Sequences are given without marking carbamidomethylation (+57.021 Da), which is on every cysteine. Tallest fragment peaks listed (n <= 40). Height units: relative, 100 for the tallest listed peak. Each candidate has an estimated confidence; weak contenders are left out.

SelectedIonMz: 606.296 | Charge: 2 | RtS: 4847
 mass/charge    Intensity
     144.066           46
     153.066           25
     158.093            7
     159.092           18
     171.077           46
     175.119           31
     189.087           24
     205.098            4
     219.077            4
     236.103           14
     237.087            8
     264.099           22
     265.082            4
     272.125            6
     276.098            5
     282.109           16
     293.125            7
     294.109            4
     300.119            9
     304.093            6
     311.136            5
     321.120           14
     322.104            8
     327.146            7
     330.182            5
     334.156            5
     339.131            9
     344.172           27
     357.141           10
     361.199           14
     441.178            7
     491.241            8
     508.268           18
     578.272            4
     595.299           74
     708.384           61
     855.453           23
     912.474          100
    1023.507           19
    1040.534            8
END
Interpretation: (+42.01)-EQGFLSFWR [99%]
Modified residues: acetylation on the N-terminus; Molecular formula: C58H78N14O15; Monoisotopic mass: 1210.5771 Da; Protein: ADP/ATP translocase 1 (SLC25A4, P12235); Location: 64-72; Organism: Homo sapiens; Order not shown by the fragments: none
What each peak is:
  912.47 y7
  595.30 y4
  708.38 y5
  144.07 a1
  175.12 y1
  344.17 y2-17
  855.45 y6
  1023.51 y8-17
  508.27 y3
  159.09 imm(W)
  282.11 b2-18
  361.20 y2
  357.14 b3
  300.12 b2
  339.13 b3-18
  1040.53 y8
  491.24 y3-17
  158.09 y1-17
  272.13 a2
  334.16 int(FW)
  205.10 int(GF)
  578.27 y4-17

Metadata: Species: Homo sapiens. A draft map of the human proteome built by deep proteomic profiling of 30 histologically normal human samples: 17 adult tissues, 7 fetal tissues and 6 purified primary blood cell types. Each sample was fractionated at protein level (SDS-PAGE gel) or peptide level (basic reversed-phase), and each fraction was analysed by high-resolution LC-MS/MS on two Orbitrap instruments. The proteins had been digested by trypsin. The method of fragmentation was HCD.